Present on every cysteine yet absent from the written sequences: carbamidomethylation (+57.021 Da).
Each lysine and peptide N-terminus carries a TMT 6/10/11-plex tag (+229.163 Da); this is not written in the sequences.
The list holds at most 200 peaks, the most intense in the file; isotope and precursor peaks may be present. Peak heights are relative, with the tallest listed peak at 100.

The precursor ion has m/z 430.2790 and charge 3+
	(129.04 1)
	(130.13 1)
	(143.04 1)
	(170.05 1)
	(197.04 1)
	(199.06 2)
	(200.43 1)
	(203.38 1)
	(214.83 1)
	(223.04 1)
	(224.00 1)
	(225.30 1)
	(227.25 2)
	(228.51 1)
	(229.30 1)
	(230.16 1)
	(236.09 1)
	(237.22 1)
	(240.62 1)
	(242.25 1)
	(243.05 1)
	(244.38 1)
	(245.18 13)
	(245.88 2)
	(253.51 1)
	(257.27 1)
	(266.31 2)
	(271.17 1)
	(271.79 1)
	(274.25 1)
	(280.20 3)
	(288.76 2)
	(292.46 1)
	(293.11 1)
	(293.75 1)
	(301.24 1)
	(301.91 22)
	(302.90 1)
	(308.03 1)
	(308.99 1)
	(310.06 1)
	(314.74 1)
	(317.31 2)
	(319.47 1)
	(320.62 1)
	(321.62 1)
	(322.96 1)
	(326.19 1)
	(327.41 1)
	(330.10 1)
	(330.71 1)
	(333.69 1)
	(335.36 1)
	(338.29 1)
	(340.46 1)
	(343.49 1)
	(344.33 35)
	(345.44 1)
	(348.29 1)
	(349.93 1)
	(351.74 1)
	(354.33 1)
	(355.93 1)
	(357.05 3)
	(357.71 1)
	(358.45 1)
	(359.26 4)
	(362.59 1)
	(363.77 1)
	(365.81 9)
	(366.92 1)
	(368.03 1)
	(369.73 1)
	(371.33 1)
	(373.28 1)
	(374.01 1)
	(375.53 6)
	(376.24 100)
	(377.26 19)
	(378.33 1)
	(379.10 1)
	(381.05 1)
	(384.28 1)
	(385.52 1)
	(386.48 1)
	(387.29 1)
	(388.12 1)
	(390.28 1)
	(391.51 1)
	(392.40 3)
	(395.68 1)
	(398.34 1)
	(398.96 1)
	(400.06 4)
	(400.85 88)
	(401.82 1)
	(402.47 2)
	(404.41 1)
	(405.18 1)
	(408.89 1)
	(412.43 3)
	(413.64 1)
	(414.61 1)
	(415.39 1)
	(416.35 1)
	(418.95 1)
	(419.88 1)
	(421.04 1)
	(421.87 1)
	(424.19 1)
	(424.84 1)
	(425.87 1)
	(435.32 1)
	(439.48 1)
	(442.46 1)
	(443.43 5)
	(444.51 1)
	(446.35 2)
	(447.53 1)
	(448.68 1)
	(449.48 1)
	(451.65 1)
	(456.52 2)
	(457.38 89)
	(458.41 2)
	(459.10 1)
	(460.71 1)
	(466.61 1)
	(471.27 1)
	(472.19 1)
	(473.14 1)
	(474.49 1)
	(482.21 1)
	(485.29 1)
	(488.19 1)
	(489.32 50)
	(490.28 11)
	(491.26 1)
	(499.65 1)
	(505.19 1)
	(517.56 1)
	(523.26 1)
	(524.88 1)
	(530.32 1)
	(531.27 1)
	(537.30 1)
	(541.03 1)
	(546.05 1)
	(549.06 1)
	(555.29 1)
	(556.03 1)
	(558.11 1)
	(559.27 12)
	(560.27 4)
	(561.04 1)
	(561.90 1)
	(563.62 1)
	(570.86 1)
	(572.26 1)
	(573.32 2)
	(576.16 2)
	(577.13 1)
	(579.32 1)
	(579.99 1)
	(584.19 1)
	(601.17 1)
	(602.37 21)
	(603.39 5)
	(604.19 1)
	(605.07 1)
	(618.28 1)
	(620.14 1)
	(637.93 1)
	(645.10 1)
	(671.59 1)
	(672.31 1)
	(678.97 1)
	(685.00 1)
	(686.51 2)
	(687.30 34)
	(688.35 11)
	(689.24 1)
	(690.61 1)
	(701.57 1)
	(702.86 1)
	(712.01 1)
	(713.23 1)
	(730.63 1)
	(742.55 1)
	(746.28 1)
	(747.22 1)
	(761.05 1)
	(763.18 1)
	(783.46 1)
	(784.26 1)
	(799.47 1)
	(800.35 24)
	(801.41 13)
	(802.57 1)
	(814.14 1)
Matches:
* ESLQLIK (99%)
PTMs: only the fixed ones | Formula: C53[13C]8H107N11[15N]2O16 | Calculated monoisotopic mass: 1287.8168 Da | Cleavages seen: 4 of 6 | Source protein: Tyrosine-protein kinase Fyn (FYN, P06241) | Residues: 269-275 | Observed mass: 1287.815 Da
Identified fragments: 376.24 y1, 489.32 y2, 245.18 y2(2+), 602.37 y3, 301.91 y3(2+), 365.81 y4(2+), 559.27 b3, 280.20 b3(2+), 687.30 b4, 344.33 b4(2+), 800.35 b5, 400.85 b5(2+), 457.38 b6(2+), 377.26 y1 isotope, 490.28 y2 isotope, 560.27 b3 isotope, 603.39 y3 isotope, 688.35 b4 isotope, 801.41 b5 isotope

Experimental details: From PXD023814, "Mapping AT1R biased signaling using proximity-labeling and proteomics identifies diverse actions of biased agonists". Sampled organism(s): Homo sapiens. Sample conditions: material: cells (streptavidin-enriched proximity-labeled proteins); genotype: doxycycline-inducible AT1R-APEX overexpression; extract: biotin-streptavidin enrichment; method: TMT multiplexed labeling, Orbitrap. Protease: trypsin. The data were collected using CID fragmentation. Fragments were measured at unit resolution, so match them within 0.5 m/z.